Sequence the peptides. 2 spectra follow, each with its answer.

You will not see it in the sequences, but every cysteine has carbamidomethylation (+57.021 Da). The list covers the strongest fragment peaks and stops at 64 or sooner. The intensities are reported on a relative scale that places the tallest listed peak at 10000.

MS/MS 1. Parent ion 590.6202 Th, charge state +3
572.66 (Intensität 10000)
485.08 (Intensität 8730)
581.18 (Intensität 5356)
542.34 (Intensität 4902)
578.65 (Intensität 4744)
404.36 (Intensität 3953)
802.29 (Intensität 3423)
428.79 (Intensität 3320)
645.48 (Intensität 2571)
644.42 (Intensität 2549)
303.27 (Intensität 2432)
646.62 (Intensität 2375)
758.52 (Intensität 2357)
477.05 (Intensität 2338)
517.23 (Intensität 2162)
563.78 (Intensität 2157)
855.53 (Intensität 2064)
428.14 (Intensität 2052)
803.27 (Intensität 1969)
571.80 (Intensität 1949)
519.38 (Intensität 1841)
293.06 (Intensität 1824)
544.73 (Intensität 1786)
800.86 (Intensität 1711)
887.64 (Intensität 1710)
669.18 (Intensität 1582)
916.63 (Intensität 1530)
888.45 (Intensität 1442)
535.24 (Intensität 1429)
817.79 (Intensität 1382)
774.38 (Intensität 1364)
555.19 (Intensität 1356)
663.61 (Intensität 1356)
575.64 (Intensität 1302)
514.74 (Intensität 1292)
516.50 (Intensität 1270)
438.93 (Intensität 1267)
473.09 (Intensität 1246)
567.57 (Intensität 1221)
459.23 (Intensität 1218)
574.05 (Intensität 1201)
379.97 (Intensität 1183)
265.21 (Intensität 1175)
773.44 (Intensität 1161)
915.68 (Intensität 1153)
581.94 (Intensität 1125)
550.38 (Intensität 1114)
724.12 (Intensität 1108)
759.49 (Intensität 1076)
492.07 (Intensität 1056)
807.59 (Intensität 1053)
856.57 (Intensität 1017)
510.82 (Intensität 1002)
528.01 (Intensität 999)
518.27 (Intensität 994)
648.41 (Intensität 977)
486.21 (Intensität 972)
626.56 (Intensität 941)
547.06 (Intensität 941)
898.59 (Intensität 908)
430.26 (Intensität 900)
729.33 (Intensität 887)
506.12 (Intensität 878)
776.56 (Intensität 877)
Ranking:
#1 HSTVFDN[Deamidated]LPNPEDRK [95%]
Identified fragments: 485.08 [y(8)++] | 542.34 [y(9)++] | 802.29 [b(7)] | 644.42 [y(5)] | 303.27 [y(2)] | 758.52 [y(6)] | 563.78 [b(10)++] | 855.53 [y(7)] | 803.27 [b(7) iso1] | 773.44 [y(13)++] | 759.49 [y(6) iso1] | 856.57 [y(7) iso1]

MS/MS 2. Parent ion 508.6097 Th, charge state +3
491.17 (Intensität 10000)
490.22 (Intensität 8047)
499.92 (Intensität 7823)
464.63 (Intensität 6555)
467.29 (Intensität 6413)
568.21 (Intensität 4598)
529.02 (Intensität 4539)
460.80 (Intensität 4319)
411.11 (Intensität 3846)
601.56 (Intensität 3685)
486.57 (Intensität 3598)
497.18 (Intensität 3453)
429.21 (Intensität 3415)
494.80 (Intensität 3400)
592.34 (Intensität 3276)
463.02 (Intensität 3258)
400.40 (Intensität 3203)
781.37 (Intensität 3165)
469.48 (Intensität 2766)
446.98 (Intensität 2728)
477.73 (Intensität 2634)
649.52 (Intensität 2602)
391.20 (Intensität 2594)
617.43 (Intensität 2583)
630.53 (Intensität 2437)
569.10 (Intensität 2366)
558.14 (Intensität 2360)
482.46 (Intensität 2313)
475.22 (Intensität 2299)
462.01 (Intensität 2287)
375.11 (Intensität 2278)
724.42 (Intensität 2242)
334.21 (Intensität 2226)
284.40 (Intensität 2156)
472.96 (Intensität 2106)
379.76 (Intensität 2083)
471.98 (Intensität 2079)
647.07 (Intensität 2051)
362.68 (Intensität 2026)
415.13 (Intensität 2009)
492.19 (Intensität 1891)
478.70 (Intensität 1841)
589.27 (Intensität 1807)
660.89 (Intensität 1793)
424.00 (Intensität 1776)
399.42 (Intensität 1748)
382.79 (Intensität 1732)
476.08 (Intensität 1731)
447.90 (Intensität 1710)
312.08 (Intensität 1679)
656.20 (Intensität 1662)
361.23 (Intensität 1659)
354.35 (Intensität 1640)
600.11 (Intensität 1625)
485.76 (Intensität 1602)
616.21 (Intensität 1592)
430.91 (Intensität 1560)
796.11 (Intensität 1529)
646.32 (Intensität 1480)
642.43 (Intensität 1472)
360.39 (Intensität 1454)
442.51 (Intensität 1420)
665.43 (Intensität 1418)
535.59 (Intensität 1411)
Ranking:
#1 LVEVSTIGGVTYER with an M+1 precursor [99%]
Identified fragments: 467.29 [y(3)] | 568.21 [y(4)] | 529.02 [b(11)++] | 601.56 [b(12)-H2O++] | 429.21 [b(9)++] | 400.40 [b(8)++] | 781.37 [y(7)] | 391.20 [y(7)++ or b(8)-H2O++] | 724.42 [y(6)]

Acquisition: Origin (species): Homo sapiens. Sample conditions: material: ancient dental calculus. Digested with trypsin. Fragment m/z values are accurate only to about 0.5.